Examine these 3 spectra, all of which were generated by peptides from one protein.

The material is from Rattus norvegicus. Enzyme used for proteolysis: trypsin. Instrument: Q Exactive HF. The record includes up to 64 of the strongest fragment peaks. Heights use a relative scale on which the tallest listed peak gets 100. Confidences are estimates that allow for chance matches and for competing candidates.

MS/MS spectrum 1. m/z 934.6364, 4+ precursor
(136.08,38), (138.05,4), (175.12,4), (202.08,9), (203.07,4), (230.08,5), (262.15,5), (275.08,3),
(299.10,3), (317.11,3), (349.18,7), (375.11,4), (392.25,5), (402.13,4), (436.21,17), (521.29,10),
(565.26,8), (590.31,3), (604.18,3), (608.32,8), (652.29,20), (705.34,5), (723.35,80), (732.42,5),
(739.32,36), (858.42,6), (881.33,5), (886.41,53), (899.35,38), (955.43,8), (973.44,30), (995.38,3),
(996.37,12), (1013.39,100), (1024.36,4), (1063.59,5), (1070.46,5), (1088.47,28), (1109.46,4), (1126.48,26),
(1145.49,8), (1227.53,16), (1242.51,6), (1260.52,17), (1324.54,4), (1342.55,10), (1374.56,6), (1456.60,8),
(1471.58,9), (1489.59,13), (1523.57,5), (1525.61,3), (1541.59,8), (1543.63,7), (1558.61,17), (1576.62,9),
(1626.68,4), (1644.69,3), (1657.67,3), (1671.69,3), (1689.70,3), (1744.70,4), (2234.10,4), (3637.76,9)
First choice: (+304.21)-SESDYSDGDNDSINSTSNSNDTINC(+57.02)SSESSSR
Match confidence: 0.99
Peak identities:
136.08	Y immonium
175.12	y1
202.08	internal NS
203.07	internal SD
230.08	internal DN
262.15	y2
275.08	internal NC(+57.02)
299.10	internal NDS-H2O
317.11	internal NDS
349.18	y3
375.11	internal SDGD
392.25	b1
402.13	internal DGDN
436.21	y4
521.29	b2
565.26	y5
590.31	b3-H2O
608.32	b3
652.29	y6
705.34	b4-H2O
723.35	b4
739.32	y7
858.42	a5
881.33	y8-H2O
886.41	b5
899.35	y8
955.43	b6-H2O
973.44	b6
995.38	y9-H2O
996.37	y9-NH3
1013.39	y9
1070.46	b7-H2O
1088.47	b7
1109.46	y10-NH3
1126.48	y10
1145.49	b8
1227.53	y11
1242.51	b9-H2O
1260.52	b9
1324.54	y25 2+
1342.55	y12
1374.56	b10
1456.60	y13
1471.58	b11-H2O
1489.59	b11
1525.61	y14-H2O
1543.63	y14
1558.61	b12-H2O
1576.62	b12
1657.67	y15
1671.69	b13-H2O
1689.70	b13
1744.70	y16

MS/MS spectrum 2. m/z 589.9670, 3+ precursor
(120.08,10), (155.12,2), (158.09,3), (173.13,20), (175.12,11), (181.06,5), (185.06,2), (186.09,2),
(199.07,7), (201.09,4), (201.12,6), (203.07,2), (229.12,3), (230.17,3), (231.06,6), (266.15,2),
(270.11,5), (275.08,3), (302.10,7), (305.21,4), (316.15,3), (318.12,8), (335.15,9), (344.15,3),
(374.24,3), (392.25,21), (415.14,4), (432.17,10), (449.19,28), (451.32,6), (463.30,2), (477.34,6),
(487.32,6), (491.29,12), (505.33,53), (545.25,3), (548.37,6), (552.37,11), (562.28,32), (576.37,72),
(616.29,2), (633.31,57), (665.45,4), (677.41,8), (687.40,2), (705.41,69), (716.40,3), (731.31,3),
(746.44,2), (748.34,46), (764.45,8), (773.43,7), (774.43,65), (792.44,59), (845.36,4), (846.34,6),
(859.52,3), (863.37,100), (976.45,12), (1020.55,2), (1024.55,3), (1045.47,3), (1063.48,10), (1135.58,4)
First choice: (+304.21)-SLAESIDDALNC(+57.02)R
Match confidence: 0.99
Peak identities:
158.09	y1-NH3
173.13	internal SI-CO
175.12	y1
201.09	internal AE
201.12	internal SI
203.07	internal DD-CO
229.12	internal ID
231.06	internal DD
275.08	internal NC(+57.02)
302.10	internal DDA
305.21	cleaved tag
316.15	internal SID
318.12	y2-NH3
335.15	y2
344.15	internal IDD
392.25	b1
432.17	y3-NH3
449.19	y3
477.34	a2
487.32	b2-H2O
505.33	b2
545.25	y4-NH3
548.37	a3
562.28	y4
576.37	b3
616.29	y5-NH3
633.31	y5
677.41	a4
687.40	b4-H2O
705.41	b4
731.31	y6-NH3
748.34	y6
764.45	a5
774.43	b5-H2O
792.44	b5
845.36	y7-H2O
846.34	y7-NH3
863.37	y7
976.45	y8
1020.55	b7
1045.47	y9-H2O
1063.48	y9
1135.58	b8

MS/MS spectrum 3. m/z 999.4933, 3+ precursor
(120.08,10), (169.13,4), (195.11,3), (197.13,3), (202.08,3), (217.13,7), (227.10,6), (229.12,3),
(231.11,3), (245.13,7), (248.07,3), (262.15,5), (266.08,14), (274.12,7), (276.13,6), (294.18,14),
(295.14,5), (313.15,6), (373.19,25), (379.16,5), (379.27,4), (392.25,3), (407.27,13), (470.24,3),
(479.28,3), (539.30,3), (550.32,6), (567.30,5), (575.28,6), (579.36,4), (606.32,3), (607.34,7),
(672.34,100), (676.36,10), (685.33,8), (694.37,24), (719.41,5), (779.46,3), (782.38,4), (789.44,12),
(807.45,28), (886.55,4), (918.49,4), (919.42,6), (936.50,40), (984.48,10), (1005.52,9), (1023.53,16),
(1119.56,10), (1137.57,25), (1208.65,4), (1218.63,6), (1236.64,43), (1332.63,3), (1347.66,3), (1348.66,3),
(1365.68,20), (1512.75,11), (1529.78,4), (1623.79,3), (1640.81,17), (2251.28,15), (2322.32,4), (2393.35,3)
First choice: (+304.21)-SSAGSLESNVEFQPFQPSQPPVLC(+57.02)S
Match confidence: 0.99
Peak identities:
120.08	F immonium
169.13	internal PV-CO
195.11	internal PP
197.13	internal PV
202.08	internal SN
217.13	internal PF-CO
229.12	internal VE
245.13	internal PF
248.07	y2-H2O
266.08	y2
274.12	internal LC(+57.02)
276.13	internal FQ
294.18	internal PPV
295.14	internal QPS-H2O
313.15	internal QPS
373.19	internal FQP
379.16	y3
392.25	b1
407.27	internal PPVL
470.24	internal PFQP
479.28	b2
550.32	b3
567.30	internal PPVLC(+57.02)
575.28	y5
606.32	internal PSQPPV
607.34	b4
672.34	y6
676.36	b5-H2O
685.33	internal PFQPSQ
694.37	b5
779.46	a6
782.38	y7-H2O
789.44	b6-H2O
807.45	b6
918.49	b7-H2O
936.50	b7
984.48	y9
1005.52	b8-H2O
1023.53	b8
1119.56	b9-H2O
1137.57	b9
1208.65	a10
1218.63	b10-H2O
1236.64	b10
1347.66	b11-H2O
1348.66	b11-NH3
1365.68	b11
1512.75	b12
1623.79	b13-NH3
1640.81	b13

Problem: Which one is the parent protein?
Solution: IQ motif and SEC7 domain-containing protein 1 (Iqsec1, A0A0G2JUG7).

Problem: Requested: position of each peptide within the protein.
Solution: SLAESIDDALNCR (248-260), SESDYSDGDNDSINSTSNSNDTINCSSESSSR (460-491), SSAGSLESNVEFQPFQPSQPPVLCS (938-962).

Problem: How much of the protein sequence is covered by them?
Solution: 7% of the protein: 70 of 962 residues.